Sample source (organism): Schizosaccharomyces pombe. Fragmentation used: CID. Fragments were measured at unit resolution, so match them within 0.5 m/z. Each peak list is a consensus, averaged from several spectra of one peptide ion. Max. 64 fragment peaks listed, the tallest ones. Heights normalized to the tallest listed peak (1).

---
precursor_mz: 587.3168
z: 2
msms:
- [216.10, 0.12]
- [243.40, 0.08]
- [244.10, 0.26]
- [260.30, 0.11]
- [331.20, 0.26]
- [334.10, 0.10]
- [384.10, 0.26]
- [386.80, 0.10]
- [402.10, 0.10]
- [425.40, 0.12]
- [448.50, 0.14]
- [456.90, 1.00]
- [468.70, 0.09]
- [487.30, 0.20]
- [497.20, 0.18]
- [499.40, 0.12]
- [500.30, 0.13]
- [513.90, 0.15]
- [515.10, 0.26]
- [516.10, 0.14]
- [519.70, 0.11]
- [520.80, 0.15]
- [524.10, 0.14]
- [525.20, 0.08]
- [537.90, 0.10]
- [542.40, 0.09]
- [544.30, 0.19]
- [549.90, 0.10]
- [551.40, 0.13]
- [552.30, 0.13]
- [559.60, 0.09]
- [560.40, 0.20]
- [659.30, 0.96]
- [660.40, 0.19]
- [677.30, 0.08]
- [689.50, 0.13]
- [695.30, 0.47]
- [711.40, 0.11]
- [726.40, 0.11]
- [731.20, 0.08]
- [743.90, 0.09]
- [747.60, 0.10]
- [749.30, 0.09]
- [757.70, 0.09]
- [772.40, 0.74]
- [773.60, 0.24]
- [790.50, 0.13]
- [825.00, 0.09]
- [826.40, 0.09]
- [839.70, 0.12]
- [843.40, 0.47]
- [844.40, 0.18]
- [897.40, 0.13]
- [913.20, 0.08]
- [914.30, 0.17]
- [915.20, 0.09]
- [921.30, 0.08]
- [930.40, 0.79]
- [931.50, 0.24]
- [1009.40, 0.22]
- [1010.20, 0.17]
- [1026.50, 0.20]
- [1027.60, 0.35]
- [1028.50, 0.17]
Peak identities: 216.10: a2 | 244.10: b2 | 331.20: y3 | 384.10: b4-H2O | 386.80: y7^2 | 402.10: b4 | 456.90: y9-H2O^2 | 497.20: b5-H2O | 544.30: y5 | 659.30: y6 | 660.40: y6 isotope | 772.40: y7 | 773.60: y7 isotope | 826.40: y8-NH3 or b8-NH3 | 843.40: y8 | 844.40: y8 isotope | 897.40: b9-NH3 | 914.30: b9 | 915.20: b9 isotope | 930.40: y9 | 931.50: y9 isotope | 1009.40: b10-H2O | 1027.60: b10 | 1028.50: b10 isotope
Candidates, best first:
* GWSAIDNVAIK - high, 99%
Modified residues: none; Matched intensity: 59%; Backbone bonds with an ion: 8 of 10; Protein: Putative ribosome biogenesis protein C306.07c (SPCC306.07c, Q9Y7R7); Protein positions: 222-232; Species: Schizosaccharomyces pombe; Stretches of unproven order: G1-W2, N7-V8